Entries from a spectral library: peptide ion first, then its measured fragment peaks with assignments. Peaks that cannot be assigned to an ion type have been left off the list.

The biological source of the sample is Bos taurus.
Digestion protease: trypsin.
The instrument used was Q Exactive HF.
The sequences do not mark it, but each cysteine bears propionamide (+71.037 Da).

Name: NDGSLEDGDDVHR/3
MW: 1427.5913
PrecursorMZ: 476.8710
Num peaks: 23
102.055 46 immonium E
110.071 31 immonium H
158.092 21 y1-NH3
175.119 79 y1
202.082 34 a2
230.077 65 b2
240.135 37 int GSL-H2O
258.146 43 int GSL
263.640 16 y4++
270.073 21 b3-NH3
312.179 70 y2
349.665 18 y6++
407.180 33 y7++
411.246 35 y3
462.697 66 y8-H2O++
471.698 21 y8++
526.273 58 y4
528.237 37 y9++
641.297 22 y5
698.318 83 y6
813.345 100 y7
924.388 18 y8-H2O
942.391 61 y8
Confidence in the match: 99%

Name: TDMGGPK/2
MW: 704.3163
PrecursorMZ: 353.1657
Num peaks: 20
70.066 17 immonium P
74.061 100 a1
84.081 42 immonium K-NH3
88.040 39 immonium D
101.107 7 immonium K
104.053 20 immonium M
129.102 60 y1-H2O
130.086 40 y1-NH3
147.113 98 y1
189.087 37 a2
199.072 7 b2-H2O
217.082 41 b2
226.155 6 y2-H2O
244.166 23 y2
301.188 15 y3
344.164 7 parent-H2O++
358.208 37 y4
489.249 78 y5
586.262 5 y6-H2O
604.275 48 y6
Confidence in the match: 99%

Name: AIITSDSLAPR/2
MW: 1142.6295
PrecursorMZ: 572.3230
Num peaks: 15
86.097 100 immonium L/I
157.134 44 a2
175.119 22 y1
185.129 37 b2
187.144 8 int IT-CO
201.121 5 int SL
215.139 13 int IT
255.144 4 y2-NH3
272.170 7 y2
343.207 8 y3
543.322 17 y5
658.345 9 y6
745.381 32 y7
846.432 41 y8
959.501 21 y9
Confidence in the match: 99%

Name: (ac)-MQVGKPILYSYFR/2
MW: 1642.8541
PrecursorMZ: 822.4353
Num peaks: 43
120.081 1 immonium F
136.076 2 immonium Y
146.063 8 a1
174.058 28 b1
175.119 6 y1
183.149 3 int PI-CO
186.123 17 int GK
200.139 5 int QV-CO
211.144 2 int PI
228.133 7 int QV
274.121 3 a2
285.156 4 int QVG
285.192 7 int VGK
302.116 86 b2
305.161 2 y2-NH3
322.186 3 y2
324.229 2 int PIL
373.191 3 a3
401.184 16 b3
413.251 2 int QVGK
458.203 5 b4
485.249 2 y3
529.786 4 y8++
572.280 6 y4
593.835 3 y9++
622.343 2 y10++
671.885 2 y11++
672.385 3 y11++ 13C
683.355 1 b6
726.905 1 y12-H2O++
727.399 4 y12-NH3++
735.344 7 y5
735.910 1 y12++
813.919 3 parent-NH3++
848.422 7 y6
961.506 3 y7
1040.555 2 y8-H2O
1041.543 3 y8-NH3
1058.563 100 y8
1169.636 1 y9-NH3
1186.669 5 y9
1243.680 31 y10
1342.745 7 y11
Confidence in the match: 99%

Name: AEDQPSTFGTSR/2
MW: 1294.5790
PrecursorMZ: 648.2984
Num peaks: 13
173.092 24 a2
175.118 8 y1
201.086 45 b2
244.092 23 int DQ
316.113 13 b3
420.219 10 y4
444.170 7 b4
481.733 11 y9-H2O++
567.285 9 y5
755.364 12 y7
852.418 100 y8
963.441 7 y9-NH3
1095.504 7 y10
Confidence in the match: 99%